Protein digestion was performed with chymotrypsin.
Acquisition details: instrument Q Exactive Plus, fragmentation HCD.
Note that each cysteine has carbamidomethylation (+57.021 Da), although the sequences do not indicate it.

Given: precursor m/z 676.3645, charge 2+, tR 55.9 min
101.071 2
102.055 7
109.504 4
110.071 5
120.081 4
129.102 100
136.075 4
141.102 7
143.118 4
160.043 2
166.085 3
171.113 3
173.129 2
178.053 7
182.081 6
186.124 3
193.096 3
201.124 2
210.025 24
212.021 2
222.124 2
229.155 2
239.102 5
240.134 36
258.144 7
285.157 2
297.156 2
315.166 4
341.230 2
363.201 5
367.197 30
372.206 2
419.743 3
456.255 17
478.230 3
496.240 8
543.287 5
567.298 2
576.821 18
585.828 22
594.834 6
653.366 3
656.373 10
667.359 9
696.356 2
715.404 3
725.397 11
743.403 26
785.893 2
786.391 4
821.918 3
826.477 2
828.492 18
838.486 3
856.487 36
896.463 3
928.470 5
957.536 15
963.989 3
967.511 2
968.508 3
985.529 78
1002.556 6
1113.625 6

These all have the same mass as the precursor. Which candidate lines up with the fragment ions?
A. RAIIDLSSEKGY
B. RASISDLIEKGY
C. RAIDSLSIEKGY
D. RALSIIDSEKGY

C, peptide RAIDSLSIEKGY.

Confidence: 0.99
Fragment ions:
mz,ion
985.529,b9
240.134,int(EK-H2O)
856.487,b8
367.197,y3
743.403,b7
585.828,b11++
828.492,a8
576.821,b11-H2O++
456.255,b4
957.536,a9
725.397,b7-H2O
656.373,b6
667.359,p-H2O++
496.240,y4
102.055,imm(E)
258.144,int(EK)
182.081,y1
1113.625,b10
239.102,y2
363.201,b7-H2O++
543.287,b5
136.075,imm(Y)
315.166,int(EKG)
896.463,y8
968.508,b9-NH3
186.124,int(KG)
478.230,y4-H2O
715.404,a7
419.743,b8-H2O++
341.230,b3
372.206,b7++
201.124,int(SL)
696.356,y6
967.511,b9-H2O
173.129,int(SL-CO)
297.156,int(EKG-H2O)